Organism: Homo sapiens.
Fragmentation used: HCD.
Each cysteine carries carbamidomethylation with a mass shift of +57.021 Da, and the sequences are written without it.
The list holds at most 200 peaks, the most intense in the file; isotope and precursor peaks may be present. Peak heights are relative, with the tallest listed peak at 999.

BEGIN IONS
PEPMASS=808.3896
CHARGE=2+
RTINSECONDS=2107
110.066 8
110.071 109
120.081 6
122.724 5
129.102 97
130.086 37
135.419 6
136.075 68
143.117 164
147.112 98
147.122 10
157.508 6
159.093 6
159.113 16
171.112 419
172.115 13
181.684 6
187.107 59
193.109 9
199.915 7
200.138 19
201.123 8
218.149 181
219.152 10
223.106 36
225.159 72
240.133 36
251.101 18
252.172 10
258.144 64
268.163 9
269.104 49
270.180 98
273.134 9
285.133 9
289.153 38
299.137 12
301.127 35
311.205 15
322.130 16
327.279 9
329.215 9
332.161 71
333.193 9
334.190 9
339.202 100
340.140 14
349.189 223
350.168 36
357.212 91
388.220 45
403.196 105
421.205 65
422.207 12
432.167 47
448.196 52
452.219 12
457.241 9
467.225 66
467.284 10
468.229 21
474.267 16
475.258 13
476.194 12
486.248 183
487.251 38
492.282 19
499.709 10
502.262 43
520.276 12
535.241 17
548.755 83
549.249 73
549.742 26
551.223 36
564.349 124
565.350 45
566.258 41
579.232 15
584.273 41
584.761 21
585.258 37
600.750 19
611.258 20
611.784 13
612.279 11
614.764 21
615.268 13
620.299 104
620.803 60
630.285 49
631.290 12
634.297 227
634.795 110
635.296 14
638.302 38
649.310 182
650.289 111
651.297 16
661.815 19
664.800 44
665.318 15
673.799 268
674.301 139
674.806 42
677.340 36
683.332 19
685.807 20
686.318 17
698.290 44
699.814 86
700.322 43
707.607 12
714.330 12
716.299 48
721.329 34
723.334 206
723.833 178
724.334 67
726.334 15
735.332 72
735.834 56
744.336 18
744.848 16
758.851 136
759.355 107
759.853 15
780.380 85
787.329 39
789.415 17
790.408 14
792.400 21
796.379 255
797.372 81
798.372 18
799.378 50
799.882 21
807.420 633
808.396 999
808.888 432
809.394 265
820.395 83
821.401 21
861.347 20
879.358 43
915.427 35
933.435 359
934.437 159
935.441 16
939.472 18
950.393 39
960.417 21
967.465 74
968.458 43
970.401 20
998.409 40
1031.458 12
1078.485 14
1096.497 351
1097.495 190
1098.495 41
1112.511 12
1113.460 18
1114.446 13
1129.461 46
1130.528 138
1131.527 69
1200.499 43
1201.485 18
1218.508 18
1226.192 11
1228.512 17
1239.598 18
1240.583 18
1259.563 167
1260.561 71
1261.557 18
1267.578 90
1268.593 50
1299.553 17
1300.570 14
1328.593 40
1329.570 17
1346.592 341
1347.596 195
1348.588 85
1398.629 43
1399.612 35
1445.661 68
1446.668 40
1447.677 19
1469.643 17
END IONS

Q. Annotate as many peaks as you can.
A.
| m/z | ion |
|---|---|
| 147.112 | y1 |
| 218.149 | y2 |
| 349.189 | y3 |
| 486.248 | y4 |
| 649.310 | y5 |
| 796.379 | y6 |
| 933.435 | y7 |
| 467.225 | y7²⁺ |
| 1096.497 | y8 |
| 548.755 | y8²⁺ |
| 1259.563 | y9 |
| 630.285 | y9²⁺ |
| 1346.592 | y10 |
| 673.799 | y10²⁺ |
| 1445.661 | y11 |
| 723.334 | y11²⁺ |
| 758.851 | y12²⁺ |
| 171.112 | b2 |
| 270.180 | b3 |
| 357.212 | b4 |
| 520.276 | b5 |
| 683.332 | b6 |
| 820.395 | b7 |
| 967.465 | b8 |
| 1130.528 | b9 |
| 1267.578 | b10 |
| 634.297 | b10²⁺ |
| 1398.629 | b11 |
| 699.814 | b11²⁺ |
| 735.332 | b12²⁺ |
| 129.102 | y1-H2O |
| 130.086 | y1-NH3 |
| 200.138 | y2-H2O |
| 201.123 | y2-NH3 |
| 332.161 | y3-NH3 |
| 1328.593 | y10-H2O |
| 1329.570 | y10-NH3 |
| 664.800 | y10-H2O²⁺ |
| 714.330 | y11-H2O²⁺ |
| 252.172 | b3-H2O |
| 339.202 | b4-H2O |
| 502.262 | b5-H2O |
| 1112.511 | b9-H2O |
| 726.334 | b12-H2O²⁺ |
| 143.117 | a2 |
| 329.215 | a4 |
| 492.282 | a5 |
| 792.400 | a7 |
| 939.472 | a8 |
| 1239.598 | a10 |
| 799.378 | p-H2O²⁺ |
| 159.113 | VS-CO internal |
| 187.107 | VS internal |
| 223.106 | SY-CO internal |
| 240.133 | AVS-H2O internal |
| 251.101 | SY internal |
| 258.144 | AVS internal |
| 269.104 | HM internal |
| 273.134 | YH-CO internal |
| 285.133 | HF internal |
| 301.127 | YH internal |
| 340.140 | HMA internal |
| 350.168 | VSY internal |
| 421.205 | AVSY internal |
| 432.167 | YHM internal |
| 448.196 | YHF internal |
| 551.223 | SYYH internal |
| 579.232 | FYHM internal |
| 585.258 | HFYH internal |
| 611.258 | YYHF internal |
| 110.071 | H immonium |
| 120.081 | F immonium |
| 136.075 | Y immonium |
| 172.115 | b2 iso1 |
| 219.152 | y2 iso1 |
| 422.207 | AVSY internal iso1 |
| 487.251 | y4 iso1 |
| 634.795 | b10²⁺ iso1 |
| 635.296 | b10²⁺ iso2 |
| 674.301 | y10²⁺ iso1 |
| 674.806 | y10²⁺ iso2 |
| 700.322 | b11²⁺ iso1 |
| 723.833 | y11²⁺ iso1 |
| 724.334 | y11²⁺ iso2 |
| 735.834 | b12²⁺ iso1 |
| 759.355 | y12²⁺ iso1 |
| 759.853 | y12²⁺ iso2 |
| 799.882 | p-H2O²⁺ iso1 |
| 821.401 | b7 iso1 |
| 934.437 | y7 iso1 |
| 935.441 | y7 iso2 |
| 1097.495 | y8 iso1 |
| 1098.495 | y8 iso2 |
| 1131.527 | b9 iso1 |
| 1260.561 | y9 iso1 |
| 1261.557 | y9 iso2 |
| 1347.596 | y10 iso1 |
| 1348.588 | y10 iso2 |
| 1446.668 | y11 iso1 |
| 1447.677 | y11 iso2 |

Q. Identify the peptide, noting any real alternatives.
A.
- VAVSYYHFYHMAK	99%